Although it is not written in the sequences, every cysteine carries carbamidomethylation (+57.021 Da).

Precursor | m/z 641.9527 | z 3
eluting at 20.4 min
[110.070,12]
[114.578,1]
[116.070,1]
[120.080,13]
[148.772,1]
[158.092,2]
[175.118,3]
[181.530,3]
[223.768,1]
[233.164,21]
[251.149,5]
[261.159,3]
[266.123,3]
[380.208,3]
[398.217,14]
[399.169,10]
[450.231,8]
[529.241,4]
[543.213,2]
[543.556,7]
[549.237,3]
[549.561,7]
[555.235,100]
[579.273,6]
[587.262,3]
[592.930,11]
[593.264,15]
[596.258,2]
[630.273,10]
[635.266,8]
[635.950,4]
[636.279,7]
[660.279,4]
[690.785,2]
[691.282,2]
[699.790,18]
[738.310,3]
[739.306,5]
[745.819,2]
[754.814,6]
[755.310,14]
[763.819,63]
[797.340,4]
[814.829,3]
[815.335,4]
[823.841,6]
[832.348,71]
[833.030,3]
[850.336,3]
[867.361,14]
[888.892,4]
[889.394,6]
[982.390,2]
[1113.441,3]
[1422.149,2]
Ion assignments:
m/z 110.070: immonium H
m/z 120.080: immonium F
m/z 158.092: y(1)-NH3
m/z 175.118: y(1)
m/z 233.164: a(2)
m/z 251.149: int LH
m/z 261.159: b(2)
m/z 266.123: int HQ
m/z 380.208: b(3)-H2O
m/z 398.217: b(3)
m/z 450.231: y(4)
m/z 529.241: b(8)++
m/z 555.235: y(13)+++
m/z 579.273: y(5)
m/z 592.930: y(14)+++
m/z 593.264: y(14)+++ M+1
m/z 635.266: y(10)++
m/z 635.950: precursor-H2O+++
m/z 636.279: precursor-NH3+++
m/z 690.785: y(11)-H2O++
m/z 691.282: y(11)-NH3++
m/z 699.790: y(11)++
m/z 739.306: y(6)
m/z 754.814: y(12)-H2O++
m/z 755.310: y(12)-NH3++
m/z 763.819: y(12)++
m/z 823.841: y(13)-NH3++
m/z 832.348: y(13)++
m/z 850.336: y(7)-NH3
m/z 867.361: y(7)
m/z 888.892: y(14)++
m/z 889.394: y(14)++ M+1
m/z 982.390: y(8)
m/z 1113.441: y(9)
Call: FLHQERMDQCESSTR (confidence 0.99)
Mods: only the fixed ones; Precursor mass error: -0.0 ppm; Share of listed intensity explained: 86%; Bond coverage: 12 of 14; Protein: Amyloid beta precursor like protein 1 (APLP1, P51693); Position in protein: 158-172; Order taken from the database: S12-T14

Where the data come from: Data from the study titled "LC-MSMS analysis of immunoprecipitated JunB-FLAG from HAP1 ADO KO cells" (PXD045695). The sample originates from Homo sapiens. The study asks whether N-terminal cysteine proteins are acetylated by NatA or oxidised by the oxygen-sensing enzyme ADO. Here, FLAG-tagged JunB was immunoprecipitated from ADO knockout HAP1 cells treated with control siRNA or siRNA against NAA10 or NAA20, with two biological replicates each. The JunB N-terminal acetylation status was then determined by LC-MS/MS. Sample conditions: strain: HAP1; material: cells; genotype: ADO knockout, transfected with JUNB-FLAG plasmid; health: chronic myelogenous leukemia derived cell line; treatment: non-targeting control siRNA; dose: 25 nM siRNA; medium: IMDM; extract: JUNB-FLAG immunoprecipitation (Flag-Trap), Arg-C digest. Instrument used: Orbitrap Eclipse. Fragmentation used: HCD.